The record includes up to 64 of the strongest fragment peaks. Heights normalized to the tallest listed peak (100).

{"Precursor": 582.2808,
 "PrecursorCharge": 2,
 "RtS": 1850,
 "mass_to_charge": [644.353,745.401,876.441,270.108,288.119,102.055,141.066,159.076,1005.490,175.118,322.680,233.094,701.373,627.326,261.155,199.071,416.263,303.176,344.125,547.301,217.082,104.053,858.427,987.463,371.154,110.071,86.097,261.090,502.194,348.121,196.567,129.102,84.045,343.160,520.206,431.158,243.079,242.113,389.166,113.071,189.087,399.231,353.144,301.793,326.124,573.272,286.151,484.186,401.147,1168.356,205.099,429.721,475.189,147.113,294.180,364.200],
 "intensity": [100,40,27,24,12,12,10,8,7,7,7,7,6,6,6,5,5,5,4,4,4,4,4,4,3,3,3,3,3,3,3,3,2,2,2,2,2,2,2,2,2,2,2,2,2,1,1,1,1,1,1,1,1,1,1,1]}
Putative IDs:
  ASEMTPMLQR (99%)
Modified residues: none; Source protein: Actin-related protein 2/3 complex subunit 5 (SMACR_09493, A0A8S8Z9M2); Position in protein: 220-229; Taxon: Sordaria macrospora; Neutral mass: 1162.547 Da; Stretches of unproven order: A1-S2
Fragment annotation: 84.045 = imm. E-H2O | 86.097 = imm. L/I | 102.055 = imm. E | 104.053 = imm. M | 141.066 = b2-H2O | 159.076 = b2 | 175.118 = y1 | 189.087 = int. SE-CO | 199.071 = int. SE-H2O | 205.099 = int. MT-CO | 217.082 = int. SE | 233.094 = int. MT | 243.079 = int. EM-H2O | 261.090 = int. EM | 270.108 = b3-H2O | 286.151 = y2-NH3 | 288.119 = b3 | 303.176 = y2 | 322.680 = y5++ | 348.121 = int. SEM | 364.200 = y6-H2O++ | 399.231 = y3-NH3 | 401.147 = b4-H2O | 416.263 = y3 | 429.721 = y7-H2O++ | 502.194 = b5-H2O | 520.206 = b5 | 547.301 = y4 | 573.272 = p-H2O++ | 627.326 = y5-NH3 | 644.353 = y5 | 745.401 = y6 | 858.427 = y7-H2O | 876.441 = y7 | 1005.490 = y8

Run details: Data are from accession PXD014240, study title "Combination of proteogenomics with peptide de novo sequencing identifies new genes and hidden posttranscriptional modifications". The sample comes from Sordaria macrospora. Sample details: strain: R19027 (wild type); genotype: wild type; genome: PRJNA391581; material: mycelium; time: 7 days; medium: BMM liquid medium; method: trypsin digestion, pH 8. Proteins were cut into peptides with trypsin.